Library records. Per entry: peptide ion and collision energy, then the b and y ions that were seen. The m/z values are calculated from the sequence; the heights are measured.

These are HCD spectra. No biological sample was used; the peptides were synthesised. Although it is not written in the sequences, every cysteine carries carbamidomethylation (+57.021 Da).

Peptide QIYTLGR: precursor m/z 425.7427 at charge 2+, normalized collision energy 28
175.119	4	y1
223.640	1	y4^2+
232.140	21	y2
242.150	5	b2
305.171	9	y5^2+
345.224	30	y3
405.213	1	b3
446.272	51	y4
609.336	100	y5
676.366	1	b6
722.420	5	y6

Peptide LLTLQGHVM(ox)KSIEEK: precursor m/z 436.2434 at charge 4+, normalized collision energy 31
147.113	100	y1
227.175	42	b2
276.155	52	y2
294.153	14	y7^3+
405.198	30	y3
440.726	14	y7^2+
472.250	14	y12^3+
505.279	13	b9^2+
518.282	27	y4
543.627	10	y14^3+
558.790	27	y9^2+
587.300	60	y10^2+
605.314	42	y5
651.330	66	y11^2+
707.872	72	y12^2+
733.409	15	y6
758.395	32	y13^2+
880.444	17	y7
979.513	17	y8

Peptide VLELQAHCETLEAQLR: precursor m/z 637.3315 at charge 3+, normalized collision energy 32
175.119	6	y1
213.160	33	b2
288.203	4	y2
342.202	10	b3
416.262	6	y3
487.299	22	y4
616.341	23	y5
628.806	47	y10^2+
664.325	20	y11^2+
728.354	13	y12^2+
729.425	13	y6
784.896	45	y13^2+
830.473	17	y7
849.417	100	y14^2+
905.959	42	y15^2+
959.516	17	y8
1119.546	46	y9
1256.605	23	y10
1327.642	16	y11

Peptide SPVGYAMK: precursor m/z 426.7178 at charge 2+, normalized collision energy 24
147.113	7	y1
185.092	28	b2
256.630	1	y4^2+
278.153	5	y2
284.160	8	b3
334.675	5	y6^2+
341.182	2	b4
349.190	4	y3
383.202	100	y7^2+
504.245	1	b5
512.254	5	y4
569.275	56	y5
575.282	3	b6
668.344	47	y6
706.323	1	b7
765.396	5	y7

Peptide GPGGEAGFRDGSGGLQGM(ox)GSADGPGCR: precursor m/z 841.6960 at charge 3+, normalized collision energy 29
155.081	17	b2
175.119	6	y1
212.103	13	b3
269.124	11	b4
335.150	5	y2
392.171	3	y3
398.167	13	b5
469.204	12	b6
472.715	2	b10^2+
489.224	17	y4
512.203	7	y10^2+
526.226	3	b7
540.714	9	y11^2+
544.741	2	b12^2+
546.245	100	y5
573.252	3	b13^2+
601.763	8	b14^2+
604.743	8	y12^2+
658.305	14	b15^2+
661.272	27	y6
661.285	27	y13^2+
673.294	2	b8
689.796	2	y14^2+
718.306	2	y15^2+
722.334	27	b16^2+
732.309	30	y7
750.845	10	b17^2+
790.333	2	y17^2+
819.341	18	y8
824.363	12	b18^2+
829.395	6	b9
852.873	3	b19^2+
876.363	55	y9
896.389	3	b20^2+
925.897	6	y19^2+
931.908	2	b21^2+
944.422	6	b10
989.421	9	b22^2+
999.431	5	y20^2+
1001.444	3	b11
1023.398	12	y10
1027.942	23	y21^2+
1063.461	21	y22^2+
1080.420	46	y11
1088.476	7	b12
1127.982	6	y23^2+
1145.497	9	b13
1156.493	6	y24^2+
1185.003	24	y25^2+
1202.518	12	b14
1208.478	10	y12
1315.603	24	b15
1443.661	12	b16
1500.683	3	b17

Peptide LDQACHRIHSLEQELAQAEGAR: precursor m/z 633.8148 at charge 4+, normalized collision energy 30
175.119	5	y1
229.118	2	b2
252.132	1	y5^2+
303.178	14	y3
316.162	3	y6^2+
351.680	1	y7^2+
357.177	1	b3
428.214	1	b4
432.220	17	y4
487.574	2	b12^3+
503.257	38	y5
530.260	8	b13^3+
566.277	3	b9^2+
573.274	13	b14^3+
609.793	4	b10^2+
610.969	1	b15^3+
631.316	36	y6
634.648	2	b16^3+
657.836	2	y12^2+
666.336	7	b11^2+
701.013	2	b18^3+
701.352	1	y13^2+
702.348	37	y18^3+
702.353	37	y7
730.857	24	b12^2+
794.886	34	b13^2+
815.437	5	y8
859.407	100	b14^2+
881.405	1	b7
915.949	24	b15^2+
944.480	2	y9
951.468	15	b16^2+
994.489	2	b8
1015.497	4	b17^2+
1131.548	2	b9